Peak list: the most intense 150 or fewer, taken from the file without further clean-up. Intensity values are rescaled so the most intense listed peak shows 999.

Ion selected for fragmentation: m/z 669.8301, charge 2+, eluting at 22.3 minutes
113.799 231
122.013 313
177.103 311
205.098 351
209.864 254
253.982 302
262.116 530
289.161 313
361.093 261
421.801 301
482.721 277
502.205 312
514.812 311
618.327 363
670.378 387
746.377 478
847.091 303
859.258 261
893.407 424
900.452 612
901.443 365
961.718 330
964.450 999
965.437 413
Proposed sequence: GFGIAM(+15.99)QTLDGGR
Conf.: 0.99
Runners-up: n/a
Modified residues: oxidation on M6; Elemental formula: C56H91N17O19S; Protein's organism: Eubacterium maltosivorans
Fragment ions: a2 at 177.103 | b2 at 205.098 | b3 at 262.116 | y3 at 289.161 | y9^2+ at 482.721 | y6 at 618.327 | y7 at 746.377 | y8 at 893.407 | y9-CH4SO at 900.452 | y9 at 964.450

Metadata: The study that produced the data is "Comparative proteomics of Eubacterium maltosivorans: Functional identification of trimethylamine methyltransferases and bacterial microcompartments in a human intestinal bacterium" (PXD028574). Sampled organism(s): Eubacterium maltosivorans. Eubacterium maltosivorans, a human gut bacterium, was grown on different quaternary amines (carnitine, choline, betaine) and a further condition to identify proteins such as trimethylamine methyltransferases and bacterial microcompartment proteins involved in their degradation. Each condition was done in two biological replicates and analysed by shotgun proteomics. The sample: material: cells; medium: basal medium with 2.5 g/L peptone and 2.5 g/L yeast extract; treatment: betaine; dose: 20 mM; time: late exponential phase. The proteins underwent trypsin digestion. Instrument: Orbitrap Exploris 480 (fragmentation by HCD).